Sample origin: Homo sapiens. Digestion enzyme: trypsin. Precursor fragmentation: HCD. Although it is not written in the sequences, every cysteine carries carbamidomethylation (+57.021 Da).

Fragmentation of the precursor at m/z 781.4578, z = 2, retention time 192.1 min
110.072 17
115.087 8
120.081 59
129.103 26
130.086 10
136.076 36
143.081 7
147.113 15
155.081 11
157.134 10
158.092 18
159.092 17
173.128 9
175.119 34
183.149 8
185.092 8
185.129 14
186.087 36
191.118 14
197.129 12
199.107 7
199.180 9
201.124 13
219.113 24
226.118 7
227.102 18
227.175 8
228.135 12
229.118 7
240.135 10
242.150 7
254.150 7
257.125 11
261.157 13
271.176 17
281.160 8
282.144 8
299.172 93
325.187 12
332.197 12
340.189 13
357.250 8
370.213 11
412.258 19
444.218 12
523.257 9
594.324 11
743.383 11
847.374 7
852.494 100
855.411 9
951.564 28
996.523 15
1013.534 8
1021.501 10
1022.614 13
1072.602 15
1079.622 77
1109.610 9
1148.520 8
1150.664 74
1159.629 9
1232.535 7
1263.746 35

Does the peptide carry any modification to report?
No reportable modification.

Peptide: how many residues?
16 amino acid residues.

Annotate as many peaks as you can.
175.119: y1
444.218: y4
852.494: y8
951.564: y9
1079.622: y11
1150.664: y12
1263.746: y13
186.087: b2
299.172: b3
412.258: b4
281.160: b3-H2O
282.144: b3-NH3
594.324: b7-NH3
158.092: a2
271.176: a3
155.081: int. GP
157.134: int. AL-CO
185.129: int. AL
197.129: int. VP
199.180: int. LL-CO
227.175: int. LL
228.135: int. GAV
242.150: int. LAG
325.187: int. GAVP

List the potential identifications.
NALLAGAVPVVLGPDR [0.99]

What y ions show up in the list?
y1, y4, y8, y9, y11, y12 and y13.